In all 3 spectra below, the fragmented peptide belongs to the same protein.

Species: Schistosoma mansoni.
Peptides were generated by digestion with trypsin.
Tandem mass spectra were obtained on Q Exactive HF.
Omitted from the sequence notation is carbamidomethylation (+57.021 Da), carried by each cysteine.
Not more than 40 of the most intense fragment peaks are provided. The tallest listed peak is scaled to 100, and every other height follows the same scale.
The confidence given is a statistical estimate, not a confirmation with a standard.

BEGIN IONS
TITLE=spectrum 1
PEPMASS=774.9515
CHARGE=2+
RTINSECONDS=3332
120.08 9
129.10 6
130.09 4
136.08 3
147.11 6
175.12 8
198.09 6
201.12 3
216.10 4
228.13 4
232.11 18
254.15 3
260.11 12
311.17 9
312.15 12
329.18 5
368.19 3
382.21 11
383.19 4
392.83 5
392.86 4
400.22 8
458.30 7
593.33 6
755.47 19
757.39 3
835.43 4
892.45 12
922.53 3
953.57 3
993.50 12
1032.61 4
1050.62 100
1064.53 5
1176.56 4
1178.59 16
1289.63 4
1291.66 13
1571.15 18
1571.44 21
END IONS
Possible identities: {"QSIAVPPTPLSPTLK": 0.99}
Ion assignments:
147.11  y1
458.30  y4
755.47  y7
953.57  y9
1050.62  y10
216.10  b2
329.18  b3
400.22  b4
129.10  y1-H2O
130.09  y1-NH3
1032.61  y10-H2O
198.09  b2-H2O
311.17  b3-H2O
312.15  b3-NH3
382.21  b4-H2O
383.19  b4-NH3
201.12  internal-SI
593.33  internal-PPTPLS
Likely interfering peptide: CVINATGPFTDSIR (2+, m/z 775.89): y1 175.12, b2 260.11, y7 835.43, y8 892.45, y9 993.50, y10 1064.53, y12 1291.66

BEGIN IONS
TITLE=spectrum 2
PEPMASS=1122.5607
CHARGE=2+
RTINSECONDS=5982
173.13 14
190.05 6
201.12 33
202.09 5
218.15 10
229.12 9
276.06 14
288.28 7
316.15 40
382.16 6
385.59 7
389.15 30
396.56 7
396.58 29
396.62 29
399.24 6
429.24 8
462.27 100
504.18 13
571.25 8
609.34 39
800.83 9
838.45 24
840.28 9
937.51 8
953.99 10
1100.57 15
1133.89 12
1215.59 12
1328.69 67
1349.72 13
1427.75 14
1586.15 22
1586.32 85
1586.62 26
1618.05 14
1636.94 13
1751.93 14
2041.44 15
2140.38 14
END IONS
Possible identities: {"TVDICDLVLDYVTQFPFAK": 0.99}
Ion assignments:
218.15  y2
462.27  y4
609.34  y5
838.45  y7
937.51  y8
1100.57  y9
1215.59  y10
1328.69  y11
1427.75  y12
201.12  b2
316.15  b3
429.24  b4
571.25  b5-H2O
173.13  a2
229.12  internal-DI
276.06  internal-CD
389.15  internal-DIC
504.18  internal-DICD

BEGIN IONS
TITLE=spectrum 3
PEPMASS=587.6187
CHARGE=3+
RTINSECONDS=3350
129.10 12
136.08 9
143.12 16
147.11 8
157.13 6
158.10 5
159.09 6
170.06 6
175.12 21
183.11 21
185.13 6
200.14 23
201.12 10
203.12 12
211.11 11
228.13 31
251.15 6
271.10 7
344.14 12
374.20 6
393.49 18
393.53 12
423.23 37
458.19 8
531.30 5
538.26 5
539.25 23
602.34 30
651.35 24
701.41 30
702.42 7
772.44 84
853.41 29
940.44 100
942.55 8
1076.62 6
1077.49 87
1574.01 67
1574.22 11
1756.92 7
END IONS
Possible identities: {"INLDDIHSSDIDFTR": 0.99}
Ion assignments:
175.12  y1
423.23  y3
538.26  y4
651.35  y5
853.41  y7
940.44  y8
1077.49  y9
539.25  y9(2+)
228.13  b2
211.11  b2-NH3
200.14  a2
251.15  internal-IH
344.14  internal-LDD
458.19  internal-NLDD
Likely interfering peptide: SGSGIAVAWIGR (2+, m/z 587.32): y4 531.30, y5 602.34, y6 701.41, y7 772.44, y9 942.55

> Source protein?
Uncharacterized protein (A0A5K4FAK2).

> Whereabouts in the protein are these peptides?
TVDICDLVLDYVTQFPFAK (40-58), INLDDIHSSDIDFTR (64-78), QSIAVPPTPLSPTLK (100-114).

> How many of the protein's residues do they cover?
16% coverage, from 49 of 305 residues.